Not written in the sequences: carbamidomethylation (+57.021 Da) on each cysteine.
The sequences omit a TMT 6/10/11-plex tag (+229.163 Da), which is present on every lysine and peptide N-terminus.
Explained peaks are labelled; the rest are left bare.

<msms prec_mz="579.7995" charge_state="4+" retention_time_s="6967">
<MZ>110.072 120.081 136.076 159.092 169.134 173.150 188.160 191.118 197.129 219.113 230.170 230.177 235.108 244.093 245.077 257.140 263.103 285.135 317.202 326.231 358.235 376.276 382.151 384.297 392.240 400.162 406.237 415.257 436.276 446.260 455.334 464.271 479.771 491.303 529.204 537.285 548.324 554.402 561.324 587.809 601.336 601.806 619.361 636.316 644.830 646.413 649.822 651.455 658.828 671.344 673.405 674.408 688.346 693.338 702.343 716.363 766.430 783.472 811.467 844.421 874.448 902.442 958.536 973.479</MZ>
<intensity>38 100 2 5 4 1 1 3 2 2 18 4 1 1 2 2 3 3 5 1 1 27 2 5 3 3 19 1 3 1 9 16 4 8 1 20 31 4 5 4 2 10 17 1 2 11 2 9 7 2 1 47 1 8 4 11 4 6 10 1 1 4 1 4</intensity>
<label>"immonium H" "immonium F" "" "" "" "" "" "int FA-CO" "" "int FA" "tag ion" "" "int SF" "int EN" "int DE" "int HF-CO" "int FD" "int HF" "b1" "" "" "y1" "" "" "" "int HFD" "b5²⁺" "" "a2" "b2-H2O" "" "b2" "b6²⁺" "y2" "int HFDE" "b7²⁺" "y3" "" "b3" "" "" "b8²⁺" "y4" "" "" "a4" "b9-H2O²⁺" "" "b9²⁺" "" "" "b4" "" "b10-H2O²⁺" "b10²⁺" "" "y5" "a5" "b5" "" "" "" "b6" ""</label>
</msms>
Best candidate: SFPLHFDENSFFAGDK
Confidence: almost certain
Mods: only the fixed ones
Calculated mass: 2315.1628 Da
Precursor mass error: +2.6 ppm
Backbone bonds with an ion: 15 of 15
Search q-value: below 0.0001
Species: Homo sapiens
Precursor neutral mass: 2315.169 Da

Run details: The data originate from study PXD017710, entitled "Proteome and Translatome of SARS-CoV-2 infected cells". Sample source (organism): Homo sapiens. Recorded for this sample: run type: fraction series; material: cells; fraction: 7. The enzyme used for digestion was trypsin. The peptide ions were fragmented by HCD; the mass spectrometer was Q Exactive HF.